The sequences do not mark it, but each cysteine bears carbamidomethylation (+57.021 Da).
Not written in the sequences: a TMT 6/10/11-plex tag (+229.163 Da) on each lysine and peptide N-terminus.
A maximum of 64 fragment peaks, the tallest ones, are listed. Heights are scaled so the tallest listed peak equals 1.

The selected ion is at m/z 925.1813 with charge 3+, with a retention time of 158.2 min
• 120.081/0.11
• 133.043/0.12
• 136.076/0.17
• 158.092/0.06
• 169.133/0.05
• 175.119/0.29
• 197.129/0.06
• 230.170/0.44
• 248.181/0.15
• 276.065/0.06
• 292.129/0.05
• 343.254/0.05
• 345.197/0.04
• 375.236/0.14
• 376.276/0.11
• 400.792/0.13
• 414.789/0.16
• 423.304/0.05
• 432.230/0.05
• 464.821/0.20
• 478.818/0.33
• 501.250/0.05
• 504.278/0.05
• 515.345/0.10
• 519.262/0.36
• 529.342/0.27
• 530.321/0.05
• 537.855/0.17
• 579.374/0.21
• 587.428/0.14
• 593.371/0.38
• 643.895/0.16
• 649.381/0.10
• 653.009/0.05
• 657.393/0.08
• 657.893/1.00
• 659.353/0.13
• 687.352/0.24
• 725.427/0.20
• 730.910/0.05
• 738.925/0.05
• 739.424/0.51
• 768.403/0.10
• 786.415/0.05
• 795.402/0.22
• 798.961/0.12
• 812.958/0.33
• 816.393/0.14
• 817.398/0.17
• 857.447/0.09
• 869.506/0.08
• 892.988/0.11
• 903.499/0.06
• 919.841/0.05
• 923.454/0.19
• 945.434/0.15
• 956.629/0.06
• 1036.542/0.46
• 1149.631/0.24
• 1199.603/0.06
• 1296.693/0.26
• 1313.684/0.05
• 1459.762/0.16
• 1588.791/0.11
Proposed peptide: KLQQTQEYFIIQYQESLR (prob. 99%)
Molecular formula: C121[13C]8H203N29[15N]2O36 | Calculated monoisotopic mass: 2772.5216 Da | Precursor mass error: +0.2 ppm | Explained intensity: 61% | Bonds covered: 14 of 17 | Neutral mass: 2772.522 Da
What each peak is:
mz,ion
175.119,y1
375.236,y3
504.278,y4
795.402,y6
923.454,y7
1036.542,y8
1149.631,y9
1296.693,y10
1459.762,y11
1588.791,y12
587.428,b1
414.789,b3^2
956.629,b4
478.818,b4^2
529.342,b5^2
593.371,b6^2
657.893,b7^2
739.424,b8^2
812.958,b9^2
869.506,b10^2
158.092,y1-NH3
649.381,b7-NH3^2
730.910,b8-NH3^2
292.129,internal QY
120.081,imm. F
136.076,imm. Y
230.170,tag ion

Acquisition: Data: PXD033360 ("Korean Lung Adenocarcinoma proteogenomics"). Source organism: Homo sapiens. The sample: material: lung tissue; clinical group: never-smoker lung adenocarcinoma without EGFR or ALK alteration; extract: tryptic peptides, high-pH reversed-phase fraction, global proteome; fraction: 16. Digest: trypsin. Mass spectrometer: Q Exactive. Fragmentation method: HCD.